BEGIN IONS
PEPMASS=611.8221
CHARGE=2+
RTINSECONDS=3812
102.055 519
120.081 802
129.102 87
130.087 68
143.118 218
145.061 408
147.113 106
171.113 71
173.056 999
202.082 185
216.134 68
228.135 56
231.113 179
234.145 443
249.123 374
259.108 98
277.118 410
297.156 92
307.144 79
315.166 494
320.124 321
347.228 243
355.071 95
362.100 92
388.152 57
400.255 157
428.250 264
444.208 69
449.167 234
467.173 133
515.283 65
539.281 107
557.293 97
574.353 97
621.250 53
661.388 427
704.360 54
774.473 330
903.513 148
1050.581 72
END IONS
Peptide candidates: {"[+43.0058]-EFEISNLISK": "very strong"}
PTMs: carbamylation on the N-terminus; Molecular formula: C54H87N13O19; Precursor error: +4.5 ppm; Bonds covered: 8 of 9; Protein: Myosin-8 (MYH8, P13535); Position in protein: 1087-1096; Taxon: Homo sapiens
Labelled peaks:
- 102.055: Imm-E
- 120.081: Imm-F
- 129.102: y1-H2O
- 130.087: y1-NH3
- 145.061: a1
- 147.113: y1
- 173.056: b1
- 202.082: int SN
- 216.134: y2-H2O
- 228.135: int NL
- 234.145: y2
- 249.123: int FE-CO
- 259.108: int FE-H2O
- 277.118: int FE
- 297.156: int ISN-H2O
- 315.166: int ISN
- 320.124: b2
- 347.228: y3
- 428.250: int ISNL
- 444.208: int EISN
- 449.167: b3
- 574.353: y5
- 661.388: y6
- 774.473: y7
- 903.513: y8
- 1050.581: y9

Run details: Source species: Homo sapiens. The sample: clinical group: histologically normal; time: adult; material: esophagus; extract: basic reversed-phase peptide fractionation; method: basic reversed-phase fractionation, LTQ Orbitrap Velos; fraction: 21. Digestion was done with trypsin. Tandem mass spectra were obtained by HCD.